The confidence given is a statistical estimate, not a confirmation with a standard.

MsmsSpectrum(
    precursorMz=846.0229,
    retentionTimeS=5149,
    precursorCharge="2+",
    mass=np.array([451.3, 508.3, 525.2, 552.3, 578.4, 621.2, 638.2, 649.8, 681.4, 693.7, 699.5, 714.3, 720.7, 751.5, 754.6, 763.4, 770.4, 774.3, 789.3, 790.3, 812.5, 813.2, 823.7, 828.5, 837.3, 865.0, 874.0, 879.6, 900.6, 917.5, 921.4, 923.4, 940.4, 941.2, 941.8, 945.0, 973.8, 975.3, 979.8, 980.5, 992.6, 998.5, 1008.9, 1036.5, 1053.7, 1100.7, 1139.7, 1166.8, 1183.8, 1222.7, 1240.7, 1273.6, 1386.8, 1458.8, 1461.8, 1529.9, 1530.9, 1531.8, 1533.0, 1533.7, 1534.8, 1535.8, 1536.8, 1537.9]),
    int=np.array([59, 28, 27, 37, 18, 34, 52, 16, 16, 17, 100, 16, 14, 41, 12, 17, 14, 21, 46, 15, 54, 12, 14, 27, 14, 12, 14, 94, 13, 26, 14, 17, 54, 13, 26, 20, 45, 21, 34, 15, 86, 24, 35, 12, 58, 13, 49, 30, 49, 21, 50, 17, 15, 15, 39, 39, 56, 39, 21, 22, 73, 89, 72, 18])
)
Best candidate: [TMTpro]-GYLLQIFTK[TMTpro]
Reliability: 99%
Modified residues: a TMTpro tag on the N-terminus and a TMTpro tag on K9
Theoretical neutral mass: 1690.0315 Da
Cleavages seen: 7 of 8
Species: Mus musculus
Stretches of unproven order: G1-Y2
Fragment assignments: 699.5 -> y3; 879.6 -> b5; 992.6 -> b6; 451.3 -> y1; 1053.7 -> y6; 940.4 -> y5; 812.5 -> y4; 638.2 -> b3; 1240.7 -> b8; 1139.7 -> b7; 751.5 -> b4; 552.3 -> y2; 1166.8 -> y7; 508.3 -> b2-17; 525.2 -> b2; 1222.7 -> b8-18; 681.4 -> y3-18; 837.3 -> p-18(2+)

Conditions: Origin (species): Mus musculus. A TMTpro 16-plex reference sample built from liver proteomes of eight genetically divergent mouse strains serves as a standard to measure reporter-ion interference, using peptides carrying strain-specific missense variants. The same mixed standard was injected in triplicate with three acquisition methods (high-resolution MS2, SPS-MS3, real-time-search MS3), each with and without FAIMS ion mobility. Conditions of this sample: material: liver; mixed channels: liver from 8 mouse strains (129S1/SvImJ, A/J, C57BL/6J, CAST/EiJ, NOD/ShiLtJ, NZO/HlLtJ, PWK/PhJ, WSB/EiJ). The peptides result from digestion with trypsin. Measured on Orbitrap Eclipse (CID). Fragment tolerance: 0.5 m/z.